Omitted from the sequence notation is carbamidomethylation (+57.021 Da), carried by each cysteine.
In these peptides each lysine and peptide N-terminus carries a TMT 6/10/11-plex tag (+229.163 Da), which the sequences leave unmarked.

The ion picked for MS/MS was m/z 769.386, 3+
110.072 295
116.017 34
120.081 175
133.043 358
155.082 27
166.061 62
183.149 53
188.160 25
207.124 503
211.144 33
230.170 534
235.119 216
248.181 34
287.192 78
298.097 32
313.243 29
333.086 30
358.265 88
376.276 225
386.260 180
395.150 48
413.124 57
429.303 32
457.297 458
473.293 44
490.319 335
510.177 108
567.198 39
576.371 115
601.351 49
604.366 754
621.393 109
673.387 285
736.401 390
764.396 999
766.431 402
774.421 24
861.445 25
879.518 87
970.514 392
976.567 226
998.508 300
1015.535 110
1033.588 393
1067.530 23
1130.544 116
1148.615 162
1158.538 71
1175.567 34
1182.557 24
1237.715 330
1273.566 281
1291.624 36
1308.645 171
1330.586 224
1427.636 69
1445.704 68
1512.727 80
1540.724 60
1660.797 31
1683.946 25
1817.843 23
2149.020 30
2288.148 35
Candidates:
  GVAFCPHCDGPLFENK	99%
Modifications: only the fixed ones
Molecular formula: C97[13C]8H158N24[15N]2O28S2
Theoretical neutral mass: 2305.1389 Da
Matched intensity: 88%
Bonds covered: 14 of 15
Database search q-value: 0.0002
Protein match: Alkyl hydroperoxide reductase subunit F (ahpF, P66012)
Position in protein: 331-346
Protein's organism: Staphylococcus aureus
Neutral mass: 2305.136 Da
Order not shown by the fragments: F13-E14
Peak labels:
| m/z | ion |
|---|---|
| 376.276 | y1 |
| 490.319 | y2 |
| 766.431 | y4 |
| 879.518 | y5 |
| 976.567 | y6 |
| 1033.588 | y7 |
| 1148.615 | y8 |
| 1308.645 | y9 |
| 1445.704 | y10 |
| 287.192 | b1 |
| 386.260 | b2 |
| 457.297 | b3 |
| 604.366 | b4 |
| 764.396 | b5 |
| 861.445 | b6 |
| 998.508 | b7 |
| 1158.538 | b8 |
| 1273.566 | b9 |
| 1330.586 | b10 |
| 1427.636 | b11 |
| 1540.724 | b12 |
| 473.293 | y2-NH3 |
| 601.351 | y3-H2O |
| 1291.624 | y9-NH3 |
| 358.265 | a2 |
| 429.303 | a3 |
| 576.371 | a4 |
| 736.401 | a5 |
| 970.514 | a7 |
| 1130.544 | a8 |
| 1512.727 | a12 |
| 155.082 | internal-GP |
| 183.149 | internal-PL-CO |
| 207.124 | internal-PH-CO |
| 211.144 | internal-PL |
| 235.119 | internal-PH |
| 298.097 | internal-HC |
| 333.086 | internal-CDG |
| 395.150 | internal-CPH |
| 413.124 | internal-HCD |
| 510.177 | internal-PHCD |
| 567.198 | internal-PHCDG |
| 110.072 | Imm-H |
| 120.081 | Imm-F |
| 133.043 | Imm-C(cam) |
| 230.170 | cleaved tag |

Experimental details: This one is from Staphylococcus aureus. Conditions of this sample: tmt mix: ticagrelor doses and temperatures (2D thermal proteome profiling). The protease used was trypsin. The peptides were measured on Q Exactive.